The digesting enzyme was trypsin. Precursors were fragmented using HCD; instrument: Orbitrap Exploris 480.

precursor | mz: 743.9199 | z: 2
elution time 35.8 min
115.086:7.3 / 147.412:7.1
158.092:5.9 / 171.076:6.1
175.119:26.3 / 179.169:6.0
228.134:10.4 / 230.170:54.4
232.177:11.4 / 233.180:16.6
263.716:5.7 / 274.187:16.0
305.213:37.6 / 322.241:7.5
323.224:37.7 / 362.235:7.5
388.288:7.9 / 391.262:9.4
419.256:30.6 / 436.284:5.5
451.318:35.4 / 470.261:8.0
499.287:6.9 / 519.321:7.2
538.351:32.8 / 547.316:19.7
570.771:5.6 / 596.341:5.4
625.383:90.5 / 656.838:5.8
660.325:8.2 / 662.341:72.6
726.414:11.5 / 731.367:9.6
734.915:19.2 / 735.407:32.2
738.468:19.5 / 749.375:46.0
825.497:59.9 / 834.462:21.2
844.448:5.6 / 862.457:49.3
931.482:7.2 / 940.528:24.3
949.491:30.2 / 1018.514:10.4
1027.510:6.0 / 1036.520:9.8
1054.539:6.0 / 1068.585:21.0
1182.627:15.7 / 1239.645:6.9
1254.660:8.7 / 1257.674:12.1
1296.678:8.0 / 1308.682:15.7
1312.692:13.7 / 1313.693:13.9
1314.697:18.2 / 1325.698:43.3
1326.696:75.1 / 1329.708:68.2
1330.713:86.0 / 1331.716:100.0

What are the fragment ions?
cleaved tag at 305.213, a1 at 391.262, b1 at 419.256, y1 at 451.318, a2 at 519.321, y2 at 538.351, b2 at 547.316, y3 at 625.383, b3 at 662.341, b4-H2O at 731.367, p-H2O²⁺ at 734.915, p-NH3²⁺ at 735.407, y4 at 738.468, b4 at 749.375, y5 at 825.497, a5 at 834.462, b5-H2O at 844.448, b5 at 862.457, b6-H2O at 931.482, y6 at 940.528, b6 at 949.491, b7-H2O at 1018.514, b7 at 1036.520, y7 at 1068.585

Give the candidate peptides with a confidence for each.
{"[TMTpro]-NQDSISSK[TMTpro]": "99%"}

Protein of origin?
Albumin (ALB, P02768), residues 291 to 298.